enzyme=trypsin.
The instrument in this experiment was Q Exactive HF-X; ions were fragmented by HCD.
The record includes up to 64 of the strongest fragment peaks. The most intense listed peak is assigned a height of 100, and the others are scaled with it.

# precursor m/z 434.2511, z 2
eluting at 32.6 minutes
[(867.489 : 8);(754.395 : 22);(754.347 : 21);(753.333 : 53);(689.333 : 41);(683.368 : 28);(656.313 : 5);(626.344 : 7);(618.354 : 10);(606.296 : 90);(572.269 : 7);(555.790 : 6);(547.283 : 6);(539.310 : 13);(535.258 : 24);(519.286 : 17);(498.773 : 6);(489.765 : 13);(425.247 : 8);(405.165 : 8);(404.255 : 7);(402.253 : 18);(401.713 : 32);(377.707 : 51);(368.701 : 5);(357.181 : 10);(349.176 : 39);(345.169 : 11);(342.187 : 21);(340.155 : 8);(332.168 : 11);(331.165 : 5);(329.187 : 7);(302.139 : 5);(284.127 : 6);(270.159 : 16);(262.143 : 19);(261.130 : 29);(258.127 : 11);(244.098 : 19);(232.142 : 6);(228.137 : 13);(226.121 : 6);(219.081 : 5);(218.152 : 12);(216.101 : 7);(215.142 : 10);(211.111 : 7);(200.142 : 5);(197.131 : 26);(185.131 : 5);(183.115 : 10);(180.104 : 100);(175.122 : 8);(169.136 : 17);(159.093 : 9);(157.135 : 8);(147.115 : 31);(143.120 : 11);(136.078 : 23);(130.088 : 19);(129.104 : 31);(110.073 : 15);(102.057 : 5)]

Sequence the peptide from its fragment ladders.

The precursor ion at m/z 434.2511 carries charge 2+, so its neutral mass is 866.488 Da.

Series: y; read from: C-terminus; start: water plus a proton (19.018):
y1 175.122: +156.104 = R
y2 232.142: +57.020 = G
y4 402.253: +170.111 = a gap, perhaps A + V, or G + L/I
y5 539.310: +137.057 = H
y6 626.344: +87.034 = S
y7 683.368: +57.024 = G
y8 754.395: +71.027 = A
Subtracting the last y ion from MH+: 113.10 = L/I

b series, reading in from the N-terminus, initial value a proton (1.007):
b2 185.131: +184.124 = a gap, perhaps A + L/I
b4 329.187: +144.056 = a gap, perhaps G + S

These singly charged ions give only part of the sequence: LAGSH[170.111]GR. L is written for L/I.

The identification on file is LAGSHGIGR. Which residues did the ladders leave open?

170.111 Da is GI, whose residues add up to 170.106.
Peptide mass: 866.472 Da (calculated).

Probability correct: 99%
Labelled peaks:
mz,ion
110.073,immonium H
157.135,a2
175.122,y1
185.131,b2
216.101,AGS internal
228.137,GIG internal
232.142,y2
270.159,y5++
329.187,b4
342.187,y7++
368.701,y8-H2O++
377.707,y8++
402.253,y4
425.247,parent-H2O++
539.310,y5
626.344,y6
683.368,y7
754.395,y8
867.489,parent